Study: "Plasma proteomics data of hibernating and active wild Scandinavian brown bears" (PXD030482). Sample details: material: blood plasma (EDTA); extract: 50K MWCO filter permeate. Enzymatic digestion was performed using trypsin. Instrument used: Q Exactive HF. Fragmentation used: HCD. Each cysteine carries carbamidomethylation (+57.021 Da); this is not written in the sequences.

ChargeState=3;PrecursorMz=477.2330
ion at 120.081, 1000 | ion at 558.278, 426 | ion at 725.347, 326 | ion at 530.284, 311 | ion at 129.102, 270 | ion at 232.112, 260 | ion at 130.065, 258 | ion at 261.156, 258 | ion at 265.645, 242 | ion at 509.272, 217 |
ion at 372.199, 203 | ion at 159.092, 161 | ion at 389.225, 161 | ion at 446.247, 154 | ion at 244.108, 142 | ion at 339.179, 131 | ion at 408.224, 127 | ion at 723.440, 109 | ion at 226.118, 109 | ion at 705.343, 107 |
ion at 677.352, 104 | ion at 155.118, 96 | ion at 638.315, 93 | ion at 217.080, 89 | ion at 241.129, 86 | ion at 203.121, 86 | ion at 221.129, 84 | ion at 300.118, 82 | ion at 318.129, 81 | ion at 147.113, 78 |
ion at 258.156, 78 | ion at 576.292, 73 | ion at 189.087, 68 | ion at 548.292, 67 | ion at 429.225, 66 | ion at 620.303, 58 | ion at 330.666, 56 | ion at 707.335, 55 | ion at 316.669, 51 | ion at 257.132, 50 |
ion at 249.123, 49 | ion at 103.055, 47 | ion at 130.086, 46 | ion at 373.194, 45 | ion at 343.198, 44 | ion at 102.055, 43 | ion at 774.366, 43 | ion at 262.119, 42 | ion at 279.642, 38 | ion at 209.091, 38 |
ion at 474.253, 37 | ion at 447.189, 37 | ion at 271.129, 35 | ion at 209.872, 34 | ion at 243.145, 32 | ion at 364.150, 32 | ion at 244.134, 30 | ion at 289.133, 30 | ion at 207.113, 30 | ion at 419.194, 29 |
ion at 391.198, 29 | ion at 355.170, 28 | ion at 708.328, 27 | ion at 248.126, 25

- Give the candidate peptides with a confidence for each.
  TRNWFSETFNK 99%

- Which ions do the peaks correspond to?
  147.113 (y1); 261.156 (y2); 408.224 (y3); 509.272 (y4); 638.315 (y5); 725.347 (y6); 258.156 (b2); 372.199 (b3); 558.278 (b4); 279.642 (b4++); 705.343 (b5); 129.102 (y1-H2O); 130.086 (y1-NH3); 243.145 (y2-H2O); 391.198 (y3-NH3); 620.303 (y5-H2O); 707.335 (y6-H2O); 241.129 (b2-NH3); 355.170 (b3-NH3); 271.129 (b4-NH3++); 774.366 (b6-H2O); 530.284 (a4); 677.352 (a5); 189.087 (internal SE-CO); 217.080 (internal SE); 221.129 (internal TF-CO); 249.123 (internal TF); 262.119 (internal FN); 300.118 (internal SET-H2O); 318.129 (internal SET); 364.150 (internal FSE); 102.055 (immonium E); 120.081 (immonium F); 159.092 (immonium W)

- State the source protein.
  Apolipoprotein C-I (APOC1, P0DPH6, Ursus maritimus), residues 68 to 78 (shared; other genes: 2).